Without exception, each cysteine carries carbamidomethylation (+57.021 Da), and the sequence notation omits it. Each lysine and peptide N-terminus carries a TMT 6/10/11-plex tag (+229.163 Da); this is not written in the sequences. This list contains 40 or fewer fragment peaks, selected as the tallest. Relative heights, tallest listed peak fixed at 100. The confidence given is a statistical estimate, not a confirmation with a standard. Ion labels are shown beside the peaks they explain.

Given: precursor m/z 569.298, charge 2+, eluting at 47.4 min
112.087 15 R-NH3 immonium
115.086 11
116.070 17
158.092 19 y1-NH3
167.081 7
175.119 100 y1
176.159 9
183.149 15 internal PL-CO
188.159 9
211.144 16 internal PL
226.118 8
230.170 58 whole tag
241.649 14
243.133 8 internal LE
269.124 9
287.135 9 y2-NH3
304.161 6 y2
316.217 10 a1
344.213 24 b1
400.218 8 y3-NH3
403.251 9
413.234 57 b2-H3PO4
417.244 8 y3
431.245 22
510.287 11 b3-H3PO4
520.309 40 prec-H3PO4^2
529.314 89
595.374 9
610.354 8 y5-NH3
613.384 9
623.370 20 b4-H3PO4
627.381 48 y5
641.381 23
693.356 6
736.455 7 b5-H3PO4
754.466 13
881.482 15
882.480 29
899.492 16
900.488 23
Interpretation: NS[Phospho]PLLER [0.99]
PTMs: phosphorylation on S2
Molecular formula: C43[13C]4H82N12[15N]O17P
Theoretical neutral mass: 1136.5794 Da
Explained intensity: 59%
Bond coverage: 5 of 6
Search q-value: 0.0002
Organism: Homo sapiens
Neutral mass: 1136.581 Da
Order taken from the database: P3-L4

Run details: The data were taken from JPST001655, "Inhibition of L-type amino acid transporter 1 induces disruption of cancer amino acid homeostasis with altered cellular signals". The biological material was derived from Homo sapiens. The protease here was trypsin. The experiment used Q Exactive as its mass spectrometer.